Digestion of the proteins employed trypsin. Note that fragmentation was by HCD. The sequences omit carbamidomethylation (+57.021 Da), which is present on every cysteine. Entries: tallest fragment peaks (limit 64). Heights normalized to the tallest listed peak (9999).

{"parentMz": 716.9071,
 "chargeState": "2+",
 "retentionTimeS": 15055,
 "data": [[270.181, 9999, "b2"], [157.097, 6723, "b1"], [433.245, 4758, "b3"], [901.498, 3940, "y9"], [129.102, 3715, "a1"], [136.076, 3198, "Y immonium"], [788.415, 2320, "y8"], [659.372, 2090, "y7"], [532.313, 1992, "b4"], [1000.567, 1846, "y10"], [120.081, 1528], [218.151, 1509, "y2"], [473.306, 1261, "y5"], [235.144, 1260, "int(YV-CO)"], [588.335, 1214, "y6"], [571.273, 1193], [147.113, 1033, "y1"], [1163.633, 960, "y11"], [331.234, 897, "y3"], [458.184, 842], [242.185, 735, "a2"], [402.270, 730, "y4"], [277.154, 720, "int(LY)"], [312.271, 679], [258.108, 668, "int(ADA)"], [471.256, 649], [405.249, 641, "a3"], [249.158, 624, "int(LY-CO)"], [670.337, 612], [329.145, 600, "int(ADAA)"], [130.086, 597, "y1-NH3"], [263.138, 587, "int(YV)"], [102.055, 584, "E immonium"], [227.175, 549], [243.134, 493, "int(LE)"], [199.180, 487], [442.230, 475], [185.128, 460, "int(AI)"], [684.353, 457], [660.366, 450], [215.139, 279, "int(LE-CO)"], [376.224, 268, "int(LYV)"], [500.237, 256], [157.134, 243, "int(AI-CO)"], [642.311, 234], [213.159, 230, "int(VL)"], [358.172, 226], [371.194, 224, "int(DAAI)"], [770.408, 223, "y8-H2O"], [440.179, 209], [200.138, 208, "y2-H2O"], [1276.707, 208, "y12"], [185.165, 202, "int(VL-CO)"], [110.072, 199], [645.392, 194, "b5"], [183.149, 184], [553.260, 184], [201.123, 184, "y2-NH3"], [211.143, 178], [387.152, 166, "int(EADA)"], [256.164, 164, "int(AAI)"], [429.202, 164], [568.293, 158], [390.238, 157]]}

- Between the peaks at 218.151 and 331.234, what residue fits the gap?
  A residue mass of 113.084, that of leucine or isoleucine (L/I), matches the observed gap of 113.083.

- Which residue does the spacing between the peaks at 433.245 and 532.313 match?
  gap=99.068; residue=valine (V); residue mass=99.068

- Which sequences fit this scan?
  (+43.01)-LLYVLEADAAIAK
Confidence in the match: 0.99
Competing matches: nothing close

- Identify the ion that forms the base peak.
  At m/z 270.181: b2, corresponding to the first 2 residues (LL), charge 1+.

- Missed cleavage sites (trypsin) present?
  Missed cleavages: none.

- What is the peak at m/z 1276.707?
  The annotation at m/z 1276.707 is y12, which stands for the last 12 residues (LYVLEADAAIAK), charge 1+.

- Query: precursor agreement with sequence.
  Theoretical m/z 716.9059; mass error +1.6 ppm.